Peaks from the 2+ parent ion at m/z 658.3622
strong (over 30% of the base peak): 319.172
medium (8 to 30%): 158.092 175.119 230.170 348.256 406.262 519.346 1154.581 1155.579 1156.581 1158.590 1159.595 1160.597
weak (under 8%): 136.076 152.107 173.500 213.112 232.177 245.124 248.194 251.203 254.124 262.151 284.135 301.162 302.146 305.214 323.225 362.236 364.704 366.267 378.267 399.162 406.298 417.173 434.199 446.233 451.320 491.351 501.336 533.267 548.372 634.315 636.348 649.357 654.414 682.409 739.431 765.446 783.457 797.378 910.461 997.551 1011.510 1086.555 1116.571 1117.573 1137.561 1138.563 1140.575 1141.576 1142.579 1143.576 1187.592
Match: (tmtpro)-TIYTVDGSR
Confidence in the match: 0.99
Competing matches: none close
Mods: a TMTpro tag on the N-terminus
Matched intensity: 55%
Bonds covered: 8 of 8
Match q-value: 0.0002
Protein match: Serine/threonine-protein kinase DCLK2 (Dclk2, Q5MPA9)
Protein positions: 122-130
Taxon: Rattus norvegicus
Order taken from the database: none
Labelled peaks: 175.119 = y1+, 262.151 = y2+, 319.172 = y3+, 434.199 = y4+, 533.267 = y5+, 634.315 = y6+, 797.378 = y7+, 910.461 = y8+, 406.262 = b1+, 519.346 = b2+, 682.409 = b3+, 783.457 = b4+, 997.551 = b6+, 158.092 = y1-NH3+, 245.124 = y2-NH3+, 301.162 = y3-H2O+, 302.146 = y3-NH3+, 417.173 = y4-NH3+, 501.336 = b2-H2O+, 765.446 = b4-H2O+, 378.267 = a1+, 491.351 = a2+, 654.414 = a3+, 649.357 = parent-H2O++, 136.076 = immonium Y, 305.214 = intact tag

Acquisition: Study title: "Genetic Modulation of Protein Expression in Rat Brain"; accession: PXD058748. The sample was prepared from Rattus norvegicus. Sample conditions: material: whole brain. Protein digestion was performed with trypsin. The measurements used Orbitrap Fusion as the mass spectrometer and HCD for fragmentation.